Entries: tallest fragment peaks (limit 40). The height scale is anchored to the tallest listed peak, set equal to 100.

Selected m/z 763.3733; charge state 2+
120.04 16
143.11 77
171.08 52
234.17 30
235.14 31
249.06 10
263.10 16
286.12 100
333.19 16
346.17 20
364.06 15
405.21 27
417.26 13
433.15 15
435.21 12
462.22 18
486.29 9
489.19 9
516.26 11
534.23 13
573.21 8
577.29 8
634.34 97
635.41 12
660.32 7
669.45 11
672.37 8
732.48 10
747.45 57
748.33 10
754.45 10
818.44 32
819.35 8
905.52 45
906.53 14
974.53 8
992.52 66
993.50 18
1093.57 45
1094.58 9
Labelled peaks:
234.17,y2
333.19,y3
462.22,y4
577.29,y5
634.34,y6
747.45,y7
818.44,y8
905.52,y9
992.52,y10
1093.57,y11
171.08,b2
286.12,b3
433.15,b4
534.23,b5
974.53,y10-H2O
669.45,y13-H2O 2+
516.26,b5-H2O
143.11,a2
405.21,a4
754.45,parent-H2O 2+
120.04,immonium F
635.41,y6 13C
748.33,y7 13C
819.35,y8 13C
906.53,y9 13C
993.50,y10 13C
1094.58,y11 13C
Rank 1: AVDFTSSALGDEVSK, almost certain
Intensity explained: 83% | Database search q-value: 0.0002 | Source protein: M13 family metallopeptidase (N4G62_01310, A0ABU5LL59) | Neutral mass: 1524.732 Da

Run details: The study covers Rhizobium sp. Leaf68 and Sphingomonas sp. Leaf257. Digestion of the proteins employed trypsin. Setup: Orbitrap Fusion, HCD. MS2 resolution: low (0.5 m/z tolerance).